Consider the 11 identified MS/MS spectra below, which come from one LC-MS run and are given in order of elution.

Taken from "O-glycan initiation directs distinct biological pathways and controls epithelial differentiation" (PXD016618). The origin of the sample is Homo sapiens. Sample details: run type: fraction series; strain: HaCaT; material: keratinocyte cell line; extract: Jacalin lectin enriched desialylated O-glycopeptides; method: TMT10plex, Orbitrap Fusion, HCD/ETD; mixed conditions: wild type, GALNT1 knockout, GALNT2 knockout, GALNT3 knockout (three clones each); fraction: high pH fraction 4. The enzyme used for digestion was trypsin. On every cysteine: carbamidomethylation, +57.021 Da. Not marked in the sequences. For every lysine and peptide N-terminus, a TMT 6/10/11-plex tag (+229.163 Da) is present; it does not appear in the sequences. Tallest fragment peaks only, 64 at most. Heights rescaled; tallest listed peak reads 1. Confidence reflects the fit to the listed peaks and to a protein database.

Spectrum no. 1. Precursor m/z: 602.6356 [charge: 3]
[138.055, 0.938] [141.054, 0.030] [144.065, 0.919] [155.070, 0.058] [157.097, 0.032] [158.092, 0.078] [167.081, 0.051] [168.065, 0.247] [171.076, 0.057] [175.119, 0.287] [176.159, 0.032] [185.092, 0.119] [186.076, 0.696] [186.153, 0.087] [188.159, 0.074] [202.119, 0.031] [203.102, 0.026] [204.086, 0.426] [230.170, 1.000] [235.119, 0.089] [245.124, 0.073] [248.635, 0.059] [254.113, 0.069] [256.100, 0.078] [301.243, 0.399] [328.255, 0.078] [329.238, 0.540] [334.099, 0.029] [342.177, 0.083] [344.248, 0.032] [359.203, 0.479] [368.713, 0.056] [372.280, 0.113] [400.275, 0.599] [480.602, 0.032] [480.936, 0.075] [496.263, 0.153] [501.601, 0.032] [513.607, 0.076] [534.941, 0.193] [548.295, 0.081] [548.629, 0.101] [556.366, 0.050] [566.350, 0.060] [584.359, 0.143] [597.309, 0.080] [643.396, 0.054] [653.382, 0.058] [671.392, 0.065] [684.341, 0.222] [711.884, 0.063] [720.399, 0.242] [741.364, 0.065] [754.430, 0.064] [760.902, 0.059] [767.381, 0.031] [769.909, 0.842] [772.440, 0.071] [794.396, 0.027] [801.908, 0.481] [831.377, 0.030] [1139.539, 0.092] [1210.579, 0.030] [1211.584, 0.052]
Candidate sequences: {"VAPSSTM(+15.99)STHPSR + O-linked sugar of composition HexNAc1 (+203.079 Da) (site open)": 0.90}
Measured neutral mass: 1804.885 Da
Annotation:
HexNAc fragment oxonium 138.055
HexNAc fragment oxonium 144.065
PS-CO internal 157.097
y1-NH3 158.092
PS-H2O internal 167.081
HexNAc-2H2O oxonium 168.065
y1 175.119
PS internal 185.092
HexNAc-H2O oxonium 186.076
HexNAc oxonium 204.086
cleaved tag 230.170
HP internal 235.119
y2-NH3 245.124
y4++ 248.635
a1 301.243
b1 329.238
y3-NH3 342.177
y3 359.203
a2 372.280
b2 400.275
y4 496.263
Y0+++ 534.941
a4 556.366
b4-H2O 566.350
b4 584.359
y5 597.309
a5 643.396
b5-H2O 653.382
b5 671.392
y6 684.341
b6-H2O 754.430
y7-CH4SO 767.381
b6 772.440
Y0++ 801.908
y7 831.377
y11-CH4SO 1139.539
y12-CH4SO 1210.579

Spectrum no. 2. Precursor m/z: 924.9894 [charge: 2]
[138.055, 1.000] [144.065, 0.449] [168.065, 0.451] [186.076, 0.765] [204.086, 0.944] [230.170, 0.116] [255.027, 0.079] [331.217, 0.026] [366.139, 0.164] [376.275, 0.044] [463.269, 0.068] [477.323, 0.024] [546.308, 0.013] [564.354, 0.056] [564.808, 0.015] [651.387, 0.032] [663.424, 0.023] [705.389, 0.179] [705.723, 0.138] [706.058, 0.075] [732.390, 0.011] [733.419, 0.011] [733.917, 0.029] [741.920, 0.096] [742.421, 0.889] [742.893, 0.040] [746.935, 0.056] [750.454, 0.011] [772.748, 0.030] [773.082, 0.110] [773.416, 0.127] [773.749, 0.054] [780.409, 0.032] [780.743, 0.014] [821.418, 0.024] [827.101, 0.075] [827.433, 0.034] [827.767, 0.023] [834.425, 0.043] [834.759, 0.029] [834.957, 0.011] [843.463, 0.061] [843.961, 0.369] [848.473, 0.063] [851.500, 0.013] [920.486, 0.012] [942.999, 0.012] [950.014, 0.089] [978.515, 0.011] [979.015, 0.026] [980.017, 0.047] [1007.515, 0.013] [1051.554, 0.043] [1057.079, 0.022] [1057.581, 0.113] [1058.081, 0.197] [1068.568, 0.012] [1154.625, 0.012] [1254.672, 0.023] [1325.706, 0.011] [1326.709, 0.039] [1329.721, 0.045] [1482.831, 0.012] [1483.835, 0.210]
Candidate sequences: {"TSQSTSVSTK and O-linked sugar of composition HexNAc1Hex1 (+365.132 Da), position not fixed by the fragments": 0.90}
Measured neutral mass: 1847.964 Da
Annotation:
HexNAc fragment oxonium 138.055
HexNAc fragment oxonium 144.065
HexNAc-2H2O oxonium 168.065
HexNAc-H2O oxonium 186.076
HexNAc oxonium 204.086
cleaved tag 230.170
b1 331.217
HexHexNAc oxonium 366.139
y1 376.275
y2 477.323
b3 546.308
y3 564.354
y4 663.424
Y0++ 742.421
y5 750.454
b6 821.418
Y1++ 843.961
y6 851.500
b7 920.486
b8 1007.515
Y0 1483.835

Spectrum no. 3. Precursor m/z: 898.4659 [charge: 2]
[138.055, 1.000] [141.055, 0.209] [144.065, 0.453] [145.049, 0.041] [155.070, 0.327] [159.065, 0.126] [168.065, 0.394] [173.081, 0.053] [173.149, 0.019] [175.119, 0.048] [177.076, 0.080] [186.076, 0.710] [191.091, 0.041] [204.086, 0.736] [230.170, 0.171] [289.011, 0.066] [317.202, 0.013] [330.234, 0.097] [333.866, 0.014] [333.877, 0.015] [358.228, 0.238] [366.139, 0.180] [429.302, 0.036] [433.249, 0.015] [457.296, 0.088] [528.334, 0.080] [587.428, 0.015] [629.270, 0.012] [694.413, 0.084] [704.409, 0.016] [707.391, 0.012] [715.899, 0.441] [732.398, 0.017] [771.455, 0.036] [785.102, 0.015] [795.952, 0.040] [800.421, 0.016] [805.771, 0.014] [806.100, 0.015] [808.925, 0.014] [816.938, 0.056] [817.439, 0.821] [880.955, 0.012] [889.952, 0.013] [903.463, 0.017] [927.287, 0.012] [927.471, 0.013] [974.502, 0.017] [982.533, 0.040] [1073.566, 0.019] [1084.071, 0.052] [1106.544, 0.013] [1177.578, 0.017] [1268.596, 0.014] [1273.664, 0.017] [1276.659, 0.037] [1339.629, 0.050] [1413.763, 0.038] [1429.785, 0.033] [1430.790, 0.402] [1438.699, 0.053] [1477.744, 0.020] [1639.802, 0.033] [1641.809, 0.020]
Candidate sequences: {"QVAGSVGGNTGVR with O-linked sugar of composition HexNAc1Hex1 (+365.132 Da) (unlocalised)": 0.90}
Measured neutral mass: 1794.917 Da
Annotation:
HexNAc fragment oxonium 138.055
HexNAc fragment oxonium 144.065
HexNAc-2H2O oxonium 168.065
y1 175.119
HexNAc-H2O oxonium 186.076
HexNAc oxonium 204.086
cleaved tag 230.170
a1 330.234
b1 358.228
HexHexNAc oxonium 366.139
a2 429.302
b2 457.296
b3 528.334
Y0++ 715.899
b6 771.455
Y1++ 817.439
y10 903.463
y11 974.502
y12 1073.566
Y0 1430.790

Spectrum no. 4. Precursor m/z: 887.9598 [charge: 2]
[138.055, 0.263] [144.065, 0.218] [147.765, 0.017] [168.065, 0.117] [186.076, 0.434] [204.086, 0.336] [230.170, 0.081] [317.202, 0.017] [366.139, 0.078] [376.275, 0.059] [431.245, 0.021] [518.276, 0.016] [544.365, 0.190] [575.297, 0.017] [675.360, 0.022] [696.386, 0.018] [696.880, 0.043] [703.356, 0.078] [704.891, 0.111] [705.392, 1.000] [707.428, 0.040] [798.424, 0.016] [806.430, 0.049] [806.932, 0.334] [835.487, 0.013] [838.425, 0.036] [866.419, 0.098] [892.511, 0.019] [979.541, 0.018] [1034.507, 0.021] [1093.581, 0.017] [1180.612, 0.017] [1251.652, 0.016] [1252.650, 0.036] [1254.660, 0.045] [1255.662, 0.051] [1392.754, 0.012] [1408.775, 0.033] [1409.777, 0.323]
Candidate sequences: {"SNSGQYPAK plus O-linked sugar of composition HexNAc1Hex1 (+365.132 Da), site not determined": 0.90}
Measured neutral mass: 1773.905 Da
Annotation:
HexNAc fragment oxonium 138.055
HexNAc fragment oxonium 144.065
HexNAc-2H2O oxonium 168.065
HexNAc-H2O oxonium 186.076
HexNAc oxonium 204.086
cleaved tag 230.170
b1 317.202
HexHexNAc oxonium 366.139
y1 376.275
b2 431.245
b3 518.276
y3 544.365
b4 575.297
a5 675.360
b5 703.356
Y0++ 705.392
y4 707.428
Y1++ 806.932
y5 835.487
a6 838.425
b6 866.419
y6 892.511
y7 979.541
b8 1034.507
y8 1093.581
Y0 1409.777

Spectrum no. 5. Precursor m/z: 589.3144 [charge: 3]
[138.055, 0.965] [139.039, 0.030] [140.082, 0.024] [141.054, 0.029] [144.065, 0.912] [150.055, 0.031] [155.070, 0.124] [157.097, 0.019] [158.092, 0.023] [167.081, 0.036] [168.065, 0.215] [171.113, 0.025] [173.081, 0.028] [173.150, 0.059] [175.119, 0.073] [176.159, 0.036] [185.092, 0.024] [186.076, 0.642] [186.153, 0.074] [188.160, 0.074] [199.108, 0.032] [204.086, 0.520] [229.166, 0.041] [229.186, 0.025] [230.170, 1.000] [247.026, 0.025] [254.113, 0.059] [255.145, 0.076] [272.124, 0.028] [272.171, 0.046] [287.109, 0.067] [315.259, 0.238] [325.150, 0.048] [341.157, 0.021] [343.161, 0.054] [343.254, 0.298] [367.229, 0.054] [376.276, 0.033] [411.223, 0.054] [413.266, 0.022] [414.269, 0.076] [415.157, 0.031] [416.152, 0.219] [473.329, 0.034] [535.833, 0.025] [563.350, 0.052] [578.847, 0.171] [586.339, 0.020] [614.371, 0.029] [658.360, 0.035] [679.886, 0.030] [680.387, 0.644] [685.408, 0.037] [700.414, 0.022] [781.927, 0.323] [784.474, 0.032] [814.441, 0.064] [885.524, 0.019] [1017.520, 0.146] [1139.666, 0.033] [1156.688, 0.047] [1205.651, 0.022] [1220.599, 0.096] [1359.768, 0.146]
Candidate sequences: {"LPSSAVTPR with O-linked sugar of composition HexNAc3 (+609.238 Da) (unlocalised)": 0.90}
Measured neutral mass: 1764.921 Da
Annotation:
HexNAc fragment oxonium 138.055
HexNAc fragment oxonium 144.065
PS-CO internal 157.097
y1-NH3 158.092
PS-H2O internal 167.081
HexNAc-2H2O oxonium 168.065
AV internal 171.113
y1 175.119
PS internal 185.092
HexNAc-H2O oxonium 186.076
TP internal 199.108
HexNAc oxonium 204.086
cleaved tag 230.170
PSS-H2O internal 254.113
y2-NH3 255.145
PSS internal 272.124
y2 272.171
a1 315.259
PSSA internal 343.161
b1 343.254
Y0++ 578.847
b4 614.371
Y1++ 680.387
b5 685.408
b6 784.474
y8 814.441
b7 885.524
Y0 1156.688
Y1 1359.768

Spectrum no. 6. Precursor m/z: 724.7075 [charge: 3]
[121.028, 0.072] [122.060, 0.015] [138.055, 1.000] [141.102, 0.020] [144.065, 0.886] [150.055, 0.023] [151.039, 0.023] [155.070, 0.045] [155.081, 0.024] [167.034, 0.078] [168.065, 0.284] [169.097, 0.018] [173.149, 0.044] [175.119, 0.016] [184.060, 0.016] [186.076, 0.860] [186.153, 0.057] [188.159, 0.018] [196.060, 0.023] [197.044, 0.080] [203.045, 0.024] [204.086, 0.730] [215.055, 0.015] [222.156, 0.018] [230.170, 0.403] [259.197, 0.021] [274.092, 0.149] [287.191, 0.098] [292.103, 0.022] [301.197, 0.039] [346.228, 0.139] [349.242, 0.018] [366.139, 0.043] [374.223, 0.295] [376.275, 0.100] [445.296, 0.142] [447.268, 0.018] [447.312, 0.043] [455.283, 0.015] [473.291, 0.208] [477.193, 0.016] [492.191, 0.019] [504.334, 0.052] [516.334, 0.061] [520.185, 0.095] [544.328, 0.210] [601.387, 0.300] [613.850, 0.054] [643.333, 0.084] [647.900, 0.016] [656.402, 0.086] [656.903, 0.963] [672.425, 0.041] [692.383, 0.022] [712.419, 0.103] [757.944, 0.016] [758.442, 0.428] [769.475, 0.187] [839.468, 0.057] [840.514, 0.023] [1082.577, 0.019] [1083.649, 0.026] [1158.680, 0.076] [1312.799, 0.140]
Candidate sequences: {"GS(+859.31)VAPAPGAK": 0.90}
PTMs: O-linked sugar of composition HexNAc2Hex1NeuAc1 on S2; Measured neutral mass: 2171.101 Da; Order not shown by the fragments: none
Annotation:
HexNAc fragment oxonium 138.055
AP-CO internal 141.102
HexNAc fragment oxonium 144.065
PG internal 155.081
HexNAc-2H2O oxonium 168.065
AP internal 169.097
HexNAc-H2O oxonium 186.076
HexNAc oxonium 204.086
cleaved tag 230.170
a1 259.197
NeuAc-H2O oxonium 274.092
b1 287.191
NeuAc oxonium 292.103
y4++ 301.197
a2 346.228
HexHexNAc oxonium 366.139
b2 374.223
y1 376.275
a3 445.296
y2 447.312
b3-H2O 455.283
b3 473.291
y3 504.334
a4 516.334
b4 544.328
y4 601.387
Y0++ 656.903
y5 672.425
b6 712.419
Y1++ 758.442
y6 769.475
y7 840.514
Y0 1312.799

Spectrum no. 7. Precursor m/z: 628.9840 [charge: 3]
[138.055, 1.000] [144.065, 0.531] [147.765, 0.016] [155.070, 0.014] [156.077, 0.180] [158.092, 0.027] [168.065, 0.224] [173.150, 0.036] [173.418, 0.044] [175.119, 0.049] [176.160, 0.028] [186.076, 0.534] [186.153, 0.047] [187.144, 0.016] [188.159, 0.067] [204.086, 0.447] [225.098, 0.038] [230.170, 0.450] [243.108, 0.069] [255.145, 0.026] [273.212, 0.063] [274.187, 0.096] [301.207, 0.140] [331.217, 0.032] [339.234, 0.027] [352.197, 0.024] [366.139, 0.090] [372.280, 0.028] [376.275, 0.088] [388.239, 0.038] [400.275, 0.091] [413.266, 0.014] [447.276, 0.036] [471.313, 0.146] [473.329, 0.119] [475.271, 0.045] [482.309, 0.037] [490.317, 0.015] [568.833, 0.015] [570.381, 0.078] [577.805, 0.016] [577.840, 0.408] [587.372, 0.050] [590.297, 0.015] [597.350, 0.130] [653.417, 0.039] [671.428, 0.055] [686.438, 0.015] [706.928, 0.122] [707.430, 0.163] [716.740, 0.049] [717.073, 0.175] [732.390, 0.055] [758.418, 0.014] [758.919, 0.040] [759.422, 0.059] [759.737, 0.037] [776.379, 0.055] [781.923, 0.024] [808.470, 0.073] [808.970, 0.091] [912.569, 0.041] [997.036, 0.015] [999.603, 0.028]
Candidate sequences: {"AVAVTLQSH plus O-linked sugar of composition HexNAc2Hex2 (+730.264 Da), site not determined": 0.90}
Measured neutral mass: 1883.930 Da
Annotation:
HexNAc fragment oxonium 138.055
HexNAc fragment oxonium 144.065
y1 156.077
HexNAc-2H2O oxonium 168.065
HexNAc-H2O oxonium 186.076
HexNAc oxonium 204.086
y2-H2O 225.098
cleaved tag 230.170
y2 243.108
a1 273.212
b1 301.207
HexHexNAc oxonium 366.139
a2 372.280
b2 400.275
b3 471.313
b4 570.381
Y0++ 577.840
b5-H2O 653.417
b5 671.428
b7 912.569
b8 999.603

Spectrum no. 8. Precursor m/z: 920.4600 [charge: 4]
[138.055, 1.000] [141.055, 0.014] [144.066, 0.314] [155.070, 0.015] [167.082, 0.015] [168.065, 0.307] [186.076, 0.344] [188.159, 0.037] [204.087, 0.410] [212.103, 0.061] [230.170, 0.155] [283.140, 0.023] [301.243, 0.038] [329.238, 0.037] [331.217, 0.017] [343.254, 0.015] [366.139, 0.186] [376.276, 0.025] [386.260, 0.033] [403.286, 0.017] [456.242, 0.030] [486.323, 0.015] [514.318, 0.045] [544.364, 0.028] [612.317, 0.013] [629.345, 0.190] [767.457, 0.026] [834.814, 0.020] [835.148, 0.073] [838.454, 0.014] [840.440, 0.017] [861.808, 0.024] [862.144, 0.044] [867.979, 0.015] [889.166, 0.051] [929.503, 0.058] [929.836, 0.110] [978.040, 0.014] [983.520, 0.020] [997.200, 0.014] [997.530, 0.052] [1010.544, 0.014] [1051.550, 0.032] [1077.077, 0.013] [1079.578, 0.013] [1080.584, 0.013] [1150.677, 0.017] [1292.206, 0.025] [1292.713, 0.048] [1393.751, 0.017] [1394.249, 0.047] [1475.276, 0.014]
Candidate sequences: {"VGQDPNAVTPEQLTTSRPSK and O-linked sugar of composition HexNAc3Hex3 (+1095.397 Da), position not fixed by the fragments": 0.90}
Measured neutral mass: 3677.811 Da
Annotation:
HexNAc fragment oxonium 138.055
HexNAc fragment oxonium 144.066
HexNAc-2H2O oxonium 168.065
HexNAc-H2O oxonium 186.076
HexNAc oxonium 204.087
PN internal 212.103
cleaved tag 230.170
PNA internal 283.140
a1 301.243
b1 329.238
HexHexNAc oxonium 366.139
y1 376.276
b2 386.260
a3 486.323
b3 514.318
b4-NH3 612.317
b4 629.345
b6 840.440
Y0+++ 861.808
Y0+++ isotope 862.144
y16++ 978.040
b8 1010.544
Y0++ 1292.206
Y0++ isotope 1292.713
Y1++ 1393.751
Y1++ isotope 1394.249

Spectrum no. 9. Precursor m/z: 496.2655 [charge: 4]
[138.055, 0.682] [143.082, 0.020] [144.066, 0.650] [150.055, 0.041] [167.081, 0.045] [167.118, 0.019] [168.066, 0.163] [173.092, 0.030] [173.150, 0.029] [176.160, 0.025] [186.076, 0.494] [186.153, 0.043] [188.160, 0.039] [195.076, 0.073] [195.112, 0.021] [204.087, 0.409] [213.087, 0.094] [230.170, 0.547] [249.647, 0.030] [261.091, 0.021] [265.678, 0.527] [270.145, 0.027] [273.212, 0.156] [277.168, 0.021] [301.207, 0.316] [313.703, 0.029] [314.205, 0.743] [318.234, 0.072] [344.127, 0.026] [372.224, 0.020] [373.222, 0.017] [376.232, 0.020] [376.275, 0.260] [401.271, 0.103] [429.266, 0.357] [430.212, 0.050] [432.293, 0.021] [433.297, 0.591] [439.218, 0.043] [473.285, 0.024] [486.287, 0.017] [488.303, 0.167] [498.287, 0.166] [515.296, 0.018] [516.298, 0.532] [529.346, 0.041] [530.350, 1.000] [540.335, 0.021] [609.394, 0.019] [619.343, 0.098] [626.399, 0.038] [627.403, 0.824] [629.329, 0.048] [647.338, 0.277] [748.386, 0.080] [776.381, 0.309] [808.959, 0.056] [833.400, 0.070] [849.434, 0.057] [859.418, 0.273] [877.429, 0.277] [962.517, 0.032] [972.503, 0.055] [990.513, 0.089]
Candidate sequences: {"AQSMETLPPGK plus O-linked sugar of composition HexNAc1Hex1 (+365.132 Da), site not determined": 0.90}
Measured neutral mass: 1981.033 Da
Annotation:
HexNAc fragment oxonium 138.055
HexNAc fragment oxonium 144.066
PP-CO internal 167.118
HexNAc-2H2O oxonium 168.066
HexNAc-H2O oxonium 186.076
PP internal 195.112
HexNAc oxonium 204.087
cleaved tag 230.170
ME internal 261.091
y3++ 265.678
a1 273.212
b1 301.207
y4++ 314.205
y1 376.275
a2 401.271
b2 429.266
y2 433.297
a3 488.303
b3-H2O 498.287
b3 516.298
y3 530.350
y4-H2O 609.394
a4 619.343
y4 627.403
b4-H2O 629.329
b4 647.338
a5 748.386
b5 776.381
Y0++ 808.959
a6 849.434
b6-H2O 859.418
b6 877.429
a7 962.517
b7-H2O 972.503
b7 990.513

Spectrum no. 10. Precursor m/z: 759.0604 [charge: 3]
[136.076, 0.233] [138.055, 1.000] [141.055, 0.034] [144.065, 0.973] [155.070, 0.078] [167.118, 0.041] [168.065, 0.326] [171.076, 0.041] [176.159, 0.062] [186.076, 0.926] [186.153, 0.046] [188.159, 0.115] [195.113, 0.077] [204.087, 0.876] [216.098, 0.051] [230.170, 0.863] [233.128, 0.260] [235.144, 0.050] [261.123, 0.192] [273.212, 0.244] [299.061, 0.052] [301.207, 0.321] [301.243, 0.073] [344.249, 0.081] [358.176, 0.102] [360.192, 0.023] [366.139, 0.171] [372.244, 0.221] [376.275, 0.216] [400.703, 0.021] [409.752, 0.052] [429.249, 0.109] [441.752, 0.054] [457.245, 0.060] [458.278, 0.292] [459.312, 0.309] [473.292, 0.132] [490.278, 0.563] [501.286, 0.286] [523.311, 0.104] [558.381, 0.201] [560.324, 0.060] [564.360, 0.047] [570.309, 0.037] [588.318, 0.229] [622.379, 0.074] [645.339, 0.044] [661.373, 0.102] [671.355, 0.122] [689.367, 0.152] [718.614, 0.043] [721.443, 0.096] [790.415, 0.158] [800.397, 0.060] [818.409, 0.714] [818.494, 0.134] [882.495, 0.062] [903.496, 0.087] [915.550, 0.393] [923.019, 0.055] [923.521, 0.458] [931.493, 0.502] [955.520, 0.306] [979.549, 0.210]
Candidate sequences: {"AAESTEIPPYVM(+15.99)K and O-linked sugar of composition HexNAc1Hex1 (+365.132 Da), position not fixed by the fragments": 0.90}
Measured neutral mass: 2274.159 Da
Annotation:
Y immonium 136.076
HexNAc fragment oxonium 138.055
HexNAc fragment oxonium 144.065
PP-CO internal 167.118
HexNAc-2H2O oxonium 168.065
HexNAc-H2O oxonium 186.076
PP internal 195.113
HexNAc oxonium 204.087
cleaved tag 230.170
PY-CO internal 233.128
PY internal 261.123
a1 273.212
b1 301.207
a2 344.249
PPY internal 358.176
PYV internal 360.192
HexHexNAc oxonium 366.139
b2 372.244
y1 376.275
y5-CH4SO++ 409.752
y5++ 441.752
PPYV internal 457.245
y6-CH4SO++ 458.278
y2-CH4SO 459.312
a3 473.292
y6++ 490.278
b3 501.286
y2 523.311
y3-CH4SO 558.381
a4 560.324
b4-H2O 570.309
b4 588.318
y3 622.379
a5 661.373
b5-H2O 671.355
b5 689.367
y4-CH4SO 721.443
a6 790.415
b6-H2O 800.397
b6 818.409
y5-CH4SO 818.494
y5 882.495
a7 903.496
y6-CH4SO 915.550
b7 931.493
Y0++ 955.520
y6 979.549

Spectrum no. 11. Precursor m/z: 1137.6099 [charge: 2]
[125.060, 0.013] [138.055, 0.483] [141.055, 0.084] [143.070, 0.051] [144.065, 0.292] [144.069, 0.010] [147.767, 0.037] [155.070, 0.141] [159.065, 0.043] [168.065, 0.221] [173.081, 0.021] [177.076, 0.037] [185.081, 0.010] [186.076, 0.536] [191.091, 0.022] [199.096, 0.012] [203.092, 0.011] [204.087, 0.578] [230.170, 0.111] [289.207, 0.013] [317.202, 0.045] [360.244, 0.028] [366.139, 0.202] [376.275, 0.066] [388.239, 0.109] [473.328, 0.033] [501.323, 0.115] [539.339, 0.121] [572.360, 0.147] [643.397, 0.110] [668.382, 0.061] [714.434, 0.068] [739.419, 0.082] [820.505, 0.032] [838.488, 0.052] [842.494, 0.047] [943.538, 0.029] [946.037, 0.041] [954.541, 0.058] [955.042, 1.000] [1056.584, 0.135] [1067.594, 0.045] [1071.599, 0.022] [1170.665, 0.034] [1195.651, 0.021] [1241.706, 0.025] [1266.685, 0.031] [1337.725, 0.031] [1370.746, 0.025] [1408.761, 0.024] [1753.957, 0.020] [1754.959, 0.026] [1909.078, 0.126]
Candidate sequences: {"SALAAAQTQVAEYK and O-linked sugar of composition HexNAc1Hex1 (+365.132 Da), position not fixed by the fragments": 0.90}
Measured neutral mass: 2273.205 Da
Annotation:
HexNAc fragment oxonium 138.055
HexNAc fragment oxonium 144.065
HexNAc-2H2O oxonium 168.065
HexNAc-H2O oxonium 186.076
HexNAc oxonium 204.087
cleaved tag 230.170
a1 289.207
b1 317.202
a2 360.244
HexHexNAc oxonium 366.139
y1 376.275
b2 388.239
a3 473.328
b3 501.323
y2 539.339
b4 572.360
b5 643.397
y3 668.382
b6 714.434
y4 739.419
y5 838.488
b7 842.494
b8 943.538
Y0++ 955.042
Y1++ 1056.584
y7 1067.594
b9 1071.599
b10 1170.665
y8 1195.651
b11 1241.706
y9 1266.685
y10 1337.725
b12 1370.746
y11 1408.761
Y0 1909.078